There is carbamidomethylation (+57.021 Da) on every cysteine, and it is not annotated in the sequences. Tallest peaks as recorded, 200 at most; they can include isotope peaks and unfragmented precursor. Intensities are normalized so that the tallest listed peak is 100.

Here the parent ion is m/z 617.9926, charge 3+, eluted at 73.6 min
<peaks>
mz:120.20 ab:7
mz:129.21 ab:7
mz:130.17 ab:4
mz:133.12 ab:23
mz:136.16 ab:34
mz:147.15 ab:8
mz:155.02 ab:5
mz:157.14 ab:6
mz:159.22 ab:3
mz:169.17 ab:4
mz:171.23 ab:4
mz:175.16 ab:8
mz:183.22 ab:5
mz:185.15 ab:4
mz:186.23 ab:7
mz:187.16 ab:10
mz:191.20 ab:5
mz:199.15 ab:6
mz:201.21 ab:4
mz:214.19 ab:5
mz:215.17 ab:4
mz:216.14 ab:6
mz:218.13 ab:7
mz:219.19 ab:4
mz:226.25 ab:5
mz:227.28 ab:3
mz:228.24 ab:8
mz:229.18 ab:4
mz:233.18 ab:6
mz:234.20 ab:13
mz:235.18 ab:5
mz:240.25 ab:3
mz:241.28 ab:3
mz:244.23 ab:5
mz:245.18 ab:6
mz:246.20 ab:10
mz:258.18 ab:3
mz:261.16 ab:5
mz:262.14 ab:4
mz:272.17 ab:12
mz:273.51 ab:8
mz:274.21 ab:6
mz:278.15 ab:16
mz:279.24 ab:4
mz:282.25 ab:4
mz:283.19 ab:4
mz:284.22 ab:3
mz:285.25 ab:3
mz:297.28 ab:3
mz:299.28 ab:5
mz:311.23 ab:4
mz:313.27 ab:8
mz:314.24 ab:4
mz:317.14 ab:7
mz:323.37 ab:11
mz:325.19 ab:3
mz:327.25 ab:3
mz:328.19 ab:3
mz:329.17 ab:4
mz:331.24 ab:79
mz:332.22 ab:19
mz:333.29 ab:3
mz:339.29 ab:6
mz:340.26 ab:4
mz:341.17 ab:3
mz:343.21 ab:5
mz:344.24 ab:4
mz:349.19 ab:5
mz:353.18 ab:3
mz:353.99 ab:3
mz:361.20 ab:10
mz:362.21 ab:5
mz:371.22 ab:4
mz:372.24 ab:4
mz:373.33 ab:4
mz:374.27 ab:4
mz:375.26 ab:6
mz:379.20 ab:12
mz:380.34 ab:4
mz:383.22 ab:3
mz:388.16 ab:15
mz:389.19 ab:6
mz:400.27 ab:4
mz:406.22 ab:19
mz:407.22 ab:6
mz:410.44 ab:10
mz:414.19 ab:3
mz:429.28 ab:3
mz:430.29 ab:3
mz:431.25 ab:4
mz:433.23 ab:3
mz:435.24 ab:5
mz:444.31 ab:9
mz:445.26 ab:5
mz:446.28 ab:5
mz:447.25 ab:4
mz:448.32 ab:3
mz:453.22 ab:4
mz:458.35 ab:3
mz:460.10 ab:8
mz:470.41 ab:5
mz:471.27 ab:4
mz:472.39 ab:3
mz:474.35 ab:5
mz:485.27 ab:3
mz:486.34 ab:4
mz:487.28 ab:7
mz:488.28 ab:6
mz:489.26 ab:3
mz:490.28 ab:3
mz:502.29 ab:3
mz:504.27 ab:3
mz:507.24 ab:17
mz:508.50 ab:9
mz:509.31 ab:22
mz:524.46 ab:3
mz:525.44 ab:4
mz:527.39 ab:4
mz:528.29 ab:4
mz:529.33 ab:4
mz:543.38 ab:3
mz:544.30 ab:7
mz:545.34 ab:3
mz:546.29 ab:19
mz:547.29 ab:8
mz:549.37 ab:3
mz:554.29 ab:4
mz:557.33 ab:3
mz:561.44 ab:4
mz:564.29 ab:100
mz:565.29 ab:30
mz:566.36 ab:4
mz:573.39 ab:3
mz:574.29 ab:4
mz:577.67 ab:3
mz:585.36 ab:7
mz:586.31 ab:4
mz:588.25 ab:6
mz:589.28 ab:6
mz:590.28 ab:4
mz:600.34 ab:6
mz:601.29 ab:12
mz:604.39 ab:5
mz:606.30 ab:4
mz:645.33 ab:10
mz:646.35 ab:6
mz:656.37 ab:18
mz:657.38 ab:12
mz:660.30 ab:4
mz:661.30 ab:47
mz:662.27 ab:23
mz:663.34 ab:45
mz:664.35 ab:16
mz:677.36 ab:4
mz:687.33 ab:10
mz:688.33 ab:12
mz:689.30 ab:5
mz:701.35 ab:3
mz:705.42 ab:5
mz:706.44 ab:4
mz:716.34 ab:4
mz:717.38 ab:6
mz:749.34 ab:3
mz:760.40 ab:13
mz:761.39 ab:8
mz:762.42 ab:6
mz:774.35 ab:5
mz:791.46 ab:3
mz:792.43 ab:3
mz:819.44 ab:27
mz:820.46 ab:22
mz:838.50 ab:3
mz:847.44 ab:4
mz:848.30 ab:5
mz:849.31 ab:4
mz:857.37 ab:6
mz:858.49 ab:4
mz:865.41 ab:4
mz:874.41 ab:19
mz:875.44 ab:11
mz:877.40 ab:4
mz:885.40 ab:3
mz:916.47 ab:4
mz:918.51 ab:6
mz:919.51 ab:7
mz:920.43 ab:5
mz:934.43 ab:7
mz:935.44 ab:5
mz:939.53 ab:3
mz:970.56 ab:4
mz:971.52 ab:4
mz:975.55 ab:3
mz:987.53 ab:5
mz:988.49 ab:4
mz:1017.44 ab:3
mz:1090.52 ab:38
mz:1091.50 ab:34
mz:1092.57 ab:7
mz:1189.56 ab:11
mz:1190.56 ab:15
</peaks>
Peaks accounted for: none made
Possible peptides: unidentified
Neutral mass: 1850.956 Da

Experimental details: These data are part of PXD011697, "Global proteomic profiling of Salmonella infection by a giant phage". Biological source: Salmonella phage SPN3US. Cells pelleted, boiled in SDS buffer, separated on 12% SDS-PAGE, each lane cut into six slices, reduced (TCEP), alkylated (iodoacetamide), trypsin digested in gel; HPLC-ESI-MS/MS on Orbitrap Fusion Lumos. Experimental condition: material: cells; medium: M9CA medium with glucose. The peptides come from proteins digested with trypsin. Tandem mass spectra were obtained on Orbitrap Fusion Lumos. Low-resolution MS/MS; allow 0.5 m/z on fragment masses.